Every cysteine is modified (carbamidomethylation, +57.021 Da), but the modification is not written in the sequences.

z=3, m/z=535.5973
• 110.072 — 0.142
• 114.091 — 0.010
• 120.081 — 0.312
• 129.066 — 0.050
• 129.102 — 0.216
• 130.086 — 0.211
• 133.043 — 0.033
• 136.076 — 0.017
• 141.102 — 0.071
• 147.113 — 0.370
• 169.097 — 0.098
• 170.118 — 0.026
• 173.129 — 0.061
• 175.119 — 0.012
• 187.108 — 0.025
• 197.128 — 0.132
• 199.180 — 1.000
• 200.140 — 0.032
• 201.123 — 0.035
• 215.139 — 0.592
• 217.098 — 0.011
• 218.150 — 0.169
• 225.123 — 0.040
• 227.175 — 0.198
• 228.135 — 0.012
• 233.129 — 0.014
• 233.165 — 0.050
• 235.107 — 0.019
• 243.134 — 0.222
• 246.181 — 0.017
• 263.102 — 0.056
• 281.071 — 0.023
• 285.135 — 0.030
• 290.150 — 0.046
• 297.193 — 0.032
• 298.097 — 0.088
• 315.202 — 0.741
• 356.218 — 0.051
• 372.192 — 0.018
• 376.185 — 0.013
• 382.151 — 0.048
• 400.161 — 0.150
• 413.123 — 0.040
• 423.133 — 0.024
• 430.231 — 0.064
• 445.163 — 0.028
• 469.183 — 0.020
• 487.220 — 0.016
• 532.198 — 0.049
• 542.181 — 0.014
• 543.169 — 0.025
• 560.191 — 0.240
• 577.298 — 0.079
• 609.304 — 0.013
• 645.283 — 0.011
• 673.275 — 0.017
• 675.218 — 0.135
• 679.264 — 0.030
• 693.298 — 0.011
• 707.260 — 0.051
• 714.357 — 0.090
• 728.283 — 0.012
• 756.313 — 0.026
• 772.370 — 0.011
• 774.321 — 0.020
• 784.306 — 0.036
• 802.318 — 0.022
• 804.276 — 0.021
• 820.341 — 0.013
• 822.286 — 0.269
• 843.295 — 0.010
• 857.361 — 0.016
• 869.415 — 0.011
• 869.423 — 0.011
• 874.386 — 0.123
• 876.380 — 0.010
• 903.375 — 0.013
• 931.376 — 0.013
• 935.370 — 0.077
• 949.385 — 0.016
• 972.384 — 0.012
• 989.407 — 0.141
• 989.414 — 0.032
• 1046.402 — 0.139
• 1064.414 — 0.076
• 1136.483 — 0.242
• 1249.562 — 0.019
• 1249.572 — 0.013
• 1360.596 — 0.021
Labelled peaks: 147.11: y(1), 218.15: y(2), 315.20: y(3), 430.23: y(4), 577.30: y(5), 714.36: y(6), 874.39: y(7), 989.41: y(8), 1136.48: y(9), 1249.57: y(10), 227.18: b(2), 356.22: b(3), 129.10: y(1)-H2O, 130.09: y(1)-NH3, 200.14: y(2)-H2O, 201.12: y(2)-NH3, 297.19: y(3)-H2O, 857.36: y(7)-NH3, 972.38: y(8)-NH3, 1360.60: y(11)-H2O, 199.18: a(2), 141.10: internal-PA-CO, 169.10: internal-PA, 215.14: internal-IE-CO, 225.12: internal-IE-H2O, 235.11: internal-FD-CO, 243.13: internal-IE, 263.10: internal-FD, 285.14: internal-HF, 298.10: internal-CH, 376.19: internal-IFD, 400.16: internal-HFD, 413.12: internal-DCH, 423.13: internal-FDC, 445.16: internal-CHF, 560.19: internal-FDCH, 110.07: Imm-H, 120.08: Imm-F, 133.04: Imm-C(cam)
Ranking:
  LIEIFDCHFDPAK (0.99)
Formula: C74H109N17O21S
Calculated mass: 1603.7705 Da
Explained intensity: 76%
Bond coverage: 11 of 12
Cleavage: one end was not made by the enzyme

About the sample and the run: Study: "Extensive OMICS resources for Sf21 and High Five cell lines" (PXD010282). The study covers Spodoptera frugiperda and Trichoplusia ni. Sample details: strain: Sf21; material: cells; extract: tryptic peptides, high pH reversed-phase prefractionated; method: MaxQuant Andromeda peak list, HCD FTMS. enzyme=trypsin. Charge deconvolution was applied to those fragments whose charge was readable.